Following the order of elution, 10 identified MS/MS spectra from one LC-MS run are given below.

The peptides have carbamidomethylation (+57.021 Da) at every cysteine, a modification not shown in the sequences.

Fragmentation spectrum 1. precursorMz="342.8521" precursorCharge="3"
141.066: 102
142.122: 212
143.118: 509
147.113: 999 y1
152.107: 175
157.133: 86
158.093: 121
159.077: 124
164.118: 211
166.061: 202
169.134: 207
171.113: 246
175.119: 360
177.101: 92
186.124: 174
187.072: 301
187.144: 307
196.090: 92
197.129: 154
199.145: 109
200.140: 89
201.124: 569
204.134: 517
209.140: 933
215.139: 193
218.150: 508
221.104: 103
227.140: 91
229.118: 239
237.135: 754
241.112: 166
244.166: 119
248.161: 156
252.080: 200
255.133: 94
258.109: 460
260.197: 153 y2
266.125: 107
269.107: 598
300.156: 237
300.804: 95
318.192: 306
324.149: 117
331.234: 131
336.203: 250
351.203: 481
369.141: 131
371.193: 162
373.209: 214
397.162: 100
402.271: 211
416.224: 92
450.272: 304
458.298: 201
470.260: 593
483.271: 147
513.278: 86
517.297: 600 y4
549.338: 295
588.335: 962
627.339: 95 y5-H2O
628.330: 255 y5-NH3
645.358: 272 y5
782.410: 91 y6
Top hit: LMHQEQLK 90%
Modified residues: none | Monoisotopic mass: 1025.5328 Da | Mass error: +1.6 ppm | Protein match: 3-hydroxyanthranilate 3,4-dioxygenase (Haao, A0ABK0LQ17) | Neutral mass: 1025.534 Da | Stretches of unproven order: L1-M2, E5-Q6

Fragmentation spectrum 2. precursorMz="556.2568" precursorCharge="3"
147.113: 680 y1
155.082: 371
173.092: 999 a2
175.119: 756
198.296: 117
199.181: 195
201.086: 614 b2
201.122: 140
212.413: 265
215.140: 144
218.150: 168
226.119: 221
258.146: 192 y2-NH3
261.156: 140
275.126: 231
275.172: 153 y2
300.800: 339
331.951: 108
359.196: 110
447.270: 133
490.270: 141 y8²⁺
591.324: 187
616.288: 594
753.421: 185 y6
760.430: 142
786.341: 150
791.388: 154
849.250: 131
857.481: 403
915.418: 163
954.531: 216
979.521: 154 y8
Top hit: AEEEDNPEHVEIQK 90%
Modified residues: none | Monoisotopic mass: 1665.7482 Da | Mass error: +0.2 ppm | Protein match: U3 small nucleolar ribonucleoprotein protein MPP10 (Mphosph10, A6JBL1) | Neutral mass: 1665.749 Da | Stretches of unproven order: A1-E2, E3-N6, P7-E8, H9-I12

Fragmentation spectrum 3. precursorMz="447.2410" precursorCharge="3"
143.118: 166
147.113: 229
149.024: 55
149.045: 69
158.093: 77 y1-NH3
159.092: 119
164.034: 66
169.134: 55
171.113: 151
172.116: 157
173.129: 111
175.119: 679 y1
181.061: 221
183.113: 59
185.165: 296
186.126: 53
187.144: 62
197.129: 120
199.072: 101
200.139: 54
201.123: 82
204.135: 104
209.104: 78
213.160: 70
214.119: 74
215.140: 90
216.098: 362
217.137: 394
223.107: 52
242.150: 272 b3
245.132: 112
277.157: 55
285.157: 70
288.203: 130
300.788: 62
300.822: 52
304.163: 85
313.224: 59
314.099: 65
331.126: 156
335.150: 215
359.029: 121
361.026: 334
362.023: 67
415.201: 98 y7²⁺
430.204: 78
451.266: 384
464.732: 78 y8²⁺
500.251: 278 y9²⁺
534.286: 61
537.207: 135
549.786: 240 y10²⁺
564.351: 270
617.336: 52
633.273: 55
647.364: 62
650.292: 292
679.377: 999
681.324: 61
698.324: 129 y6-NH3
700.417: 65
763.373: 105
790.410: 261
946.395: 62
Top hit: GALVAVNPGDRDR 90%
Modified residues: none | Monoisotopic mass: 1338.7004 Da | Mass error: +0.6 ppm | Neutral mass: 1338.701 Da | Stretches of unproven order: G1-L3, N7-D12

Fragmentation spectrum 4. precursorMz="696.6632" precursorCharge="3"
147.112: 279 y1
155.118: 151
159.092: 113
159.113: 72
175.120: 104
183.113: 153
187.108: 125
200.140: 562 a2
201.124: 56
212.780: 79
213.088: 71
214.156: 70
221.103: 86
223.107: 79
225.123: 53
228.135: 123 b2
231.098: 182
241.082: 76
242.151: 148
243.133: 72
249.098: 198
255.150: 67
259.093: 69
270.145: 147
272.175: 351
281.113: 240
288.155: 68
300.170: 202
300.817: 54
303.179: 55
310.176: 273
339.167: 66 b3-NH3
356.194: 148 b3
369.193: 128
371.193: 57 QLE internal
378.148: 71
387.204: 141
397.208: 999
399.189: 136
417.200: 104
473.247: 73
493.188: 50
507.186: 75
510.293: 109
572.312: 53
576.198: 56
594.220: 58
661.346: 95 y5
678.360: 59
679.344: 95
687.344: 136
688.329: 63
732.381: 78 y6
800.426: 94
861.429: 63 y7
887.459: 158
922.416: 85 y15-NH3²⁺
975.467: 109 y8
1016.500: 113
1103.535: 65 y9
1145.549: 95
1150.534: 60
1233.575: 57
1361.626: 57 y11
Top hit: NLQLEEEEQNEAEQKEK 99%
Modified residues: none | Monoisotopic mass: 2086.9655 Da | Mass error: +1.1 ppm | Protein match: Negative regulator of ubiquitin-like proteins 1 (Nub1, A0ABK0LZ87) | Neutral mass: 2086.968 Da | Stretches of unproven order: N1-L2, L4-E6, E13-E16

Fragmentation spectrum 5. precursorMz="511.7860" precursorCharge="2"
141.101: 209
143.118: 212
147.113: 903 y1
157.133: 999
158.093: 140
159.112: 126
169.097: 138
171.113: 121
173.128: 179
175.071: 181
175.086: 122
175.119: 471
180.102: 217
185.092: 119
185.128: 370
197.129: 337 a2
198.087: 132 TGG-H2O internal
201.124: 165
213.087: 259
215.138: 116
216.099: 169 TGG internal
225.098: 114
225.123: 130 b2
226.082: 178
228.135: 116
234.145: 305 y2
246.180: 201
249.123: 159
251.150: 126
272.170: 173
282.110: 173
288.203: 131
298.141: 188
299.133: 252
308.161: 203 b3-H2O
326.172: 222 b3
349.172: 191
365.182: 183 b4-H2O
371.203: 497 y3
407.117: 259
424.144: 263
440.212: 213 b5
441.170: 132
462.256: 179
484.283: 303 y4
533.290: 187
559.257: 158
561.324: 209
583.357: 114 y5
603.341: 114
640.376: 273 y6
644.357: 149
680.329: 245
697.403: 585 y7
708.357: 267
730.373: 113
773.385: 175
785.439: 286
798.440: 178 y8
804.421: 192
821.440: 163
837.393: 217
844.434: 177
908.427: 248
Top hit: [Gln->pyro-Glu]-QLTGGVLHSK 99%
Modified residues: cyclisation to pyroglutamate on the N-terminus | Monoisotopic mass: 1021.5556 Da | Mass error: +1.8 ppm | Protein match: spleen exonuclease (Pld4, A6KBW2) | Neutral mass: 1021.557 Da | Stretches of unproven order: Q1-L2

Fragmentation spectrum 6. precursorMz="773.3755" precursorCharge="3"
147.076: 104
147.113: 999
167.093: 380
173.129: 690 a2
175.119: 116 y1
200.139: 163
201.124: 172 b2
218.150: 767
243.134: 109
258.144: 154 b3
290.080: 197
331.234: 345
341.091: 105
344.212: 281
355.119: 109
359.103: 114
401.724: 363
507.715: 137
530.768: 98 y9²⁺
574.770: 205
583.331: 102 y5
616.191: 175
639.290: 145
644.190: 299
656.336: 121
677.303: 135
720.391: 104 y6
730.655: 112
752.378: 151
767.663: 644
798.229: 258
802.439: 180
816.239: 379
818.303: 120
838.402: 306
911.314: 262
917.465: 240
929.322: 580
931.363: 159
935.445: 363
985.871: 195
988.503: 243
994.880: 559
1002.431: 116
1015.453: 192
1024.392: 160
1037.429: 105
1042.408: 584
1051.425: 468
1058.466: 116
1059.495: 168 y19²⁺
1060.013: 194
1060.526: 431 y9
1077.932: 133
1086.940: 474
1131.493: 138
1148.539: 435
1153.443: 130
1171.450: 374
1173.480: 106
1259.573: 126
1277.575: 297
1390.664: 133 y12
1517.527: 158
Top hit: SIGASVEFHCAVPNEHGTHLR 90%
Modified residues: only the fixed ones | Monoisotopic mass: 2317.1022 Da | Mass error: +1.1 ppm | Neutral mass: 2317.105 Da | Stretches of unproven order: S1-I2, A4-H9, C10-V12, P13-E15, G17-L20

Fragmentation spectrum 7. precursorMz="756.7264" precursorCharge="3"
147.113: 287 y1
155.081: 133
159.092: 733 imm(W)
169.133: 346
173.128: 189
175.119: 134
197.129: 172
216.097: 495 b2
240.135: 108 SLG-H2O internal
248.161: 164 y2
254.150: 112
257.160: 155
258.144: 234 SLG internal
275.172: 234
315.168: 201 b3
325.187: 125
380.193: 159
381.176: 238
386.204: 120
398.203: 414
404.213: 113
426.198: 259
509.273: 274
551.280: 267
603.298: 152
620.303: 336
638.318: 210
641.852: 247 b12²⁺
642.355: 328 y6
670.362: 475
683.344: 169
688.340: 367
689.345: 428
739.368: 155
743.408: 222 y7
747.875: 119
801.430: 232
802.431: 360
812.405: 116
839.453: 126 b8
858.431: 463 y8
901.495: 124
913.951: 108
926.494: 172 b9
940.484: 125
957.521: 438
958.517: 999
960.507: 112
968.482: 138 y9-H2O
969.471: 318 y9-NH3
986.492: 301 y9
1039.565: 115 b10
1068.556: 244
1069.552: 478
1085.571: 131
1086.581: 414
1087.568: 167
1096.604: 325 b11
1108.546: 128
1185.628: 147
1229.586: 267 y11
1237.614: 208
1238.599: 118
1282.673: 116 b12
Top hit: SQVKPIADSLGWQDTGSHITK 99%
Modified residues: none | Monoisotopic mass: 2267.1546 Da | Mass error: +1.2 ppm | Protein match: Glutamyl aminopeptidase (Enpep, P50123) | Neutral mass: 2267.157 Da | Stretches of unproven order: S1-Q2, K4-D8, G16-I19
Further peaks fit a co-eluting peptide: GDGPVQGVIHFEQK (2+), giving y2 275.172, y3 404.213, b5 426.198, y4 551.280, y5 688.340, y6 801.430, y8 957.521, y9 1085.571

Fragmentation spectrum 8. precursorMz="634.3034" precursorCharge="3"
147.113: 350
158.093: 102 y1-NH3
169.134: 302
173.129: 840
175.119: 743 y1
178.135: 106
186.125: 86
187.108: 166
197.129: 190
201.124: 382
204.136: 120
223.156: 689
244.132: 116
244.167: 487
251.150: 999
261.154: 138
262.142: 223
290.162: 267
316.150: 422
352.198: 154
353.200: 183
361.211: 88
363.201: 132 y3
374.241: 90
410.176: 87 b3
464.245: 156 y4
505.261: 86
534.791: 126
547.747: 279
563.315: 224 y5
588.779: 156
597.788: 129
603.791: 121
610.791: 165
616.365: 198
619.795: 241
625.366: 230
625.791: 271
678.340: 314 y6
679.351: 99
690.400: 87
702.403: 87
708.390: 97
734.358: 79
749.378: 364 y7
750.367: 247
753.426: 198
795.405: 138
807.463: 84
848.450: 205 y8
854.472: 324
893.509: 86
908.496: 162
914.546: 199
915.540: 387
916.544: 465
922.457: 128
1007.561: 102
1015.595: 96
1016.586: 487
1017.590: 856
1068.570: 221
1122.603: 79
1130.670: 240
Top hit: VYM[Oxidation]LEGDTQVADVTTSR 90%
Modified residues: oxidation on M3 | Monoisotopic mass: 1899.8884 Da | Mass error: -0.0 ppm | Protein match: Fatty acid synthase (Fasn, P12785) | Neutral mass: 1899.888 Da | Stretches of unproven order: V1-M3, L4-Q9, T15-S16
Further peaks fit a co-eluting peptide: HLTPVTLELGGK (2+), giving y1 147.113, y2 204.136, b2 251.150, y3 261.154, b3 352.198, y4 374.241, y6 616.365

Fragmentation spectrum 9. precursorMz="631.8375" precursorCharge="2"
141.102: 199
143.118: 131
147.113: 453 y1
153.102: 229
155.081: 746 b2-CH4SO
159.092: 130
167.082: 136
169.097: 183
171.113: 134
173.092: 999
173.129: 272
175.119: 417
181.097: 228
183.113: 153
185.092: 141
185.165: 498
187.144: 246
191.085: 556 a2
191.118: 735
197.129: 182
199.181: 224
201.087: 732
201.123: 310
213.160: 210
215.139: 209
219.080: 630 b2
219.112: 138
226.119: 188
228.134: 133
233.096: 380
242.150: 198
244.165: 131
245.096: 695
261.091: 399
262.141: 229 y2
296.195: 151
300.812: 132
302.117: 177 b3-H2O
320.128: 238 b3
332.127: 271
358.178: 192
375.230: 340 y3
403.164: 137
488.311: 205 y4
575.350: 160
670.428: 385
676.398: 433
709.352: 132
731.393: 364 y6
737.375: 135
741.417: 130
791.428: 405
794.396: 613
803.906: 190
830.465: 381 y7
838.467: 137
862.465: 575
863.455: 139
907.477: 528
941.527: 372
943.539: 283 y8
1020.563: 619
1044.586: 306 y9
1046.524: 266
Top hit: M[Oxidation]ATLVQDILDK 99%
Modified residues: oxidation on M1 | Monoisotopic mass: 1261.6588 Da | Mass error: +1.3 ppm | Protein match: Transferrin receptor protein 2 (Tfr2, B2GUY2) | Neutral mass: 1261.660 Da | Stretches of unproven order: M1-A2, Q6-D7

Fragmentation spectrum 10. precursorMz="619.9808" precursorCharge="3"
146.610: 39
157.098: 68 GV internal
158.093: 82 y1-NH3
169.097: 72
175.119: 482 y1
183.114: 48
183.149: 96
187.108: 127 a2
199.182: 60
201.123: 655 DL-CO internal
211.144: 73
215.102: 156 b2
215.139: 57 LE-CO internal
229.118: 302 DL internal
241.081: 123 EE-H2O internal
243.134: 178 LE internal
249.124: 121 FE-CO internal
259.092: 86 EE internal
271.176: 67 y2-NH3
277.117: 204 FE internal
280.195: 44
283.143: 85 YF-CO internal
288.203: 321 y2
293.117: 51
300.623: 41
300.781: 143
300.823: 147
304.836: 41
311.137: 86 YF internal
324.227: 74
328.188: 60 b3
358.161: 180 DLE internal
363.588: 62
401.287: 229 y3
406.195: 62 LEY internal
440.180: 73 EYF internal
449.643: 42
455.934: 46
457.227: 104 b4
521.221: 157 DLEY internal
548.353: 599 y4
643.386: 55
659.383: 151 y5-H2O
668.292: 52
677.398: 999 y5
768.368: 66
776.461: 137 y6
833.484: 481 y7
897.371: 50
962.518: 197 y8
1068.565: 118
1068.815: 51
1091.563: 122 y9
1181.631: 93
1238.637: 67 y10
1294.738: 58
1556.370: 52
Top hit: VDLEYFEEGVEFLLR 99%
Modified residues: none | Monoisotopic mass: 1856.9196 Da | Mass error: +0.5 ppm | Protein match: Bile acid-CoA:amino acid N-acyltransferase (Baat, Q63276) | Neutral mass: 1856.921 Da | Stretches of unproven order: V1-D2

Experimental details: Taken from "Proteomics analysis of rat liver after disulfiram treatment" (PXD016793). organism=Rattus norvegicus. Sample details: strain: Sprague-Dawley; material: liver; treatment: disulfiram; dose: 100 mg/kg body weight; medium: standard diet; time: 12 weeks. The protease used was trypsin. MS instrument: Q Exactive | fragmentation: HCD.